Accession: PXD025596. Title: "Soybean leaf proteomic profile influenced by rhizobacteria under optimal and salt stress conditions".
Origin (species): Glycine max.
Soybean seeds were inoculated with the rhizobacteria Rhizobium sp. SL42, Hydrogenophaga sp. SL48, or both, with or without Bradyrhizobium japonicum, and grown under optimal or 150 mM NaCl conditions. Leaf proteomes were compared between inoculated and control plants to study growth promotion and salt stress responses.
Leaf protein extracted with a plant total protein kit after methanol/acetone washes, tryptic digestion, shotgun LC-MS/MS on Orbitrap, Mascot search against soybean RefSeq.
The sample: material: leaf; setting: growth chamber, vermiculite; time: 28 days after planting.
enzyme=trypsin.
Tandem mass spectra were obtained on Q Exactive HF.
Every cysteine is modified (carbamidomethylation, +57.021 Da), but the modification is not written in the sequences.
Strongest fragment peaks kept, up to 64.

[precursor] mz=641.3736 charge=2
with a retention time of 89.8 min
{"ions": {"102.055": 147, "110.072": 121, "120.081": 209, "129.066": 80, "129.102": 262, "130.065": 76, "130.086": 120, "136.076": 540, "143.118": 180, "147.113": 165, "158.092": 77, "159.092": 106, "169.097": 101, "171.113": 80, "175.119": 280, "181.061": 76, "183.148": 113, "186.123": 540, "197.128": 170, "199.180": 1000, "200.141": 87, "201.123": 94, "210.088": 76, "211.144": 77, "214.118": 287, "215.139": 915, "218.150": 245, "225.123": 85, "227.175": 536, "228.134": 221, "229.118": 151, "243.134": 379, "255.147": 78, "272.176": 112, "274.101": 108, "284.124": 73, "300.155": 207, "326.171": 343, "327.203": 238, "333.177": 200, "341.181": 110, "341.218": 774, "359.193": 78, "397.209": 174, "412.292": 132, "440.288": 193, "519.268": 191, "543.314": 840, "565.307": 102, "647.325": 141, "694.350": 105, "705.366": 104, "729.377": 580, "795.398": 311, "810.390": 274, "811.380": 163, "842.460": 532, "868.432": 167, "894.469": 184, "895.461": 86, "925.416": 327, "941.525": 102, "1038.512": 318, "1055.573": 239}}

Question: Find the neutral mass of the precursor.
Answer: With 1.00728 as the proton mass, (m/z − 1.00728) × 2 = 1280.733 Da.

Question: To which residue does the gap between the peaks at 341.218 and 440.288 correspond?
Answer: The spacing of 99.070 matches valine (V), whose residue mass is 99.068.

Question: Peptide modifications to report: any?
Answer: No, none.

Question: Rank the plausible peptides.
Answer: IINVIGEPIDAK
Certainty: high, 99%

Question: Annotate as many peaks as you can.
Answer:
imm. E: 102.06
y1-H2O: 129.10
y1-NH3: 130.09
y1: 147.11
a2: 199.18
y2-H2O: 200.14
y2-NH3: 201.12
y2: 218.15
b2: 227.18
int. GEP: 284.12
int. IGE: 300.16
int. PID: 326.17
int. INV: 327.20
y3: 333.18
b3: 341.22
int. IGEP: 397.21
a4: 412.29
b4: 440.29
y5: 543.31
y7: 729.38
y8: 842.46
y9: 941.53
y10: 1055.57

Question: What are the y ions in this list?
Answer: y1, y2, y3, y5, y7, y8, y9 and y10.